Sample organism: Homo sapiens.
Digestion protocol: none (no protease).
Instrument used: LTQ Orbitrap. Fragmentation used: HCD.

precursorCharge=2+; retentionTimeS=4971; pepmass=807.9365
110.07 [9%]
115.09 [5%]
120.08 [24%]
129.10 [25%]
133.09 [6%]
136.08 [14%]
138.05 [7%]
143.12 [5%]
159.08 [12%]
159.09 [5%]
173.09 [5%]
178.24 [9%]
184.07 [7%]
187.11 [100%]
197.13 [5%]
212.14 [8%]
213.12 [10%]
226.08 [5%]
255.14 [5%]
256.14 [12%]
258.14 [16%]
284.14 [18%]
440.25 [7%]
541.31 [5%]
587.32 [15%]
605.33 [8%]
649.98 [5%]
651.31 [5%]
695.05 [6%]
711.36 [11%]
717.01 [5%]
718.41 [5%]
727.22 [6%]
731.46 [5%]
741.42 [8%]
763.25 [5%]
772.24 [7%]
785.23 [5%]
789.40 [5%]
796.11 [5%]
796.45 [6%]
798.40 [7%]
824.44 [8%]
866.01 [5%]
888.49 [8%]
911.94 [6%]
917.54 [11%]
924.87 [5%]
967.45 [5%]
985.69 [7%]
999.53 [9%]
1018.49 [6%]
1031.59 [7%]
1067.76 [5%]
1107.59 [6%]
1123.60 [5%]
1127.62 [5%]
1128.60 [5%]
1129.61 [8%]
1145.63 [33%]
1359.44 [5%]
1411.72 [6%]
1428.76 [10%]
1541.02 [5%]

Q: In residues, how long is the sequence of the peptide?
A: The peptide has 15 residues.

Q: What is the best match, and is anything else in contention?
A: SAVFSLLKANNPWPA [99%]

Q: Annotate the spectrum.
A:
120.08	immonium F
159.08	b2
159.09	immonium W
187.11	y2
256.14	int PW-CO
258.14	b3
284.14	int PW
587.32	b6-H2O
605.33	b6
718.41	b7
917.54	b9
1031.59	b10
1127.62	b11-H2O
1128.60	b11-NH3
1145.63	b11
1411.72	b13-NH3
1428.76	b13

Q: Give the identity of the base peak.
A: Identity of m/z 187.11: y2 - the last 2 residues (PA), charge 1+.

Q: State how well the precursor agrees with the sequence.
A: Calc. m/z 807.9356, error +1.2 ppm.

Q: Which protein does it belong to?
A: Inhibin beta E chain (INHBE, P58166), residues 296 to 310.